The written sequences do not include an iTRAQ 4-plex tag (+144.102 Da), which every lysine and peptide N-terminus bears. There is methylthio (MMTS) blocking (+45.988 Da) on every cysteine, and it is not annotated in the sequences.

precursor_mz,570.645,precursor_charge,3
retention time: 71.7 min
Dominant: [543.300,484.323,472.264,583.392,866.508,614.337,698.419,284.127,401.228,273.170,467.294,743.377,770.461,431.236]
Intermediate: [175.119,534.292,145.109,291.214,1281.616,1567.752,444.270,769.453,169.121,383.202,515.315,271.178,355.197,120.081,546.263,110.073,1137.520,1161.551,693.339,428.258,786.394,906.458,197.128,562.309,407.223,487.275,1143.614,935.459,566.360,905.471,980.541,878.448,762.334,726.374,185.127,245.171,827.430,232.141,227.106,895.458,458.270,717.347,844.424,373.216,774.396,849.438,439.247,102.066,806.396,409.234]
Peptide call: QQAAAETPADVPVIR
Estimated confidence: 0.99
Formula: C71[13C]3H124N21[15N]O24
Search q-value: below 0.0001
Source protein: Ribonucleoside-diphosphate reductase (DN052_09530, A0A2W1KDW0)
Organism: Acidithiobacillus ferrooxidans
Matched peaks: b4 543.300 | y4 484.323 | b3 472.264 | y5 583.392 | y8 866.508 | b5 614.337 | y6 698.419 | b2 401.228 | b1 273.170 | y4-NH3 467.294 | b6 743.377 | y1 175.119 | tag ion 145.109 | a3 444.270 | y7 769.453 | y2-NH3 271.178 | internal-VP 197.128 | y5-NH3 566.360 | a1 245.171 | b7 844.424

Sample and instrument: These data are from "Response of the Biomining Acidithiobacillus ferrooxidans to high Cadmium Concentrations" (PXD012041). This one is from Acidithiobacillus ferrooxidans ATCC 53993. Sample conditions: strain: ATCC 53993; material: cells; itraq mix: control (114), adapted to 100 mM CdSO4 (115), 60 min shock in 75 mM CdSO4 (116). Cleavage enzyme: trypsin. Data were collected on TripleTOF 5600.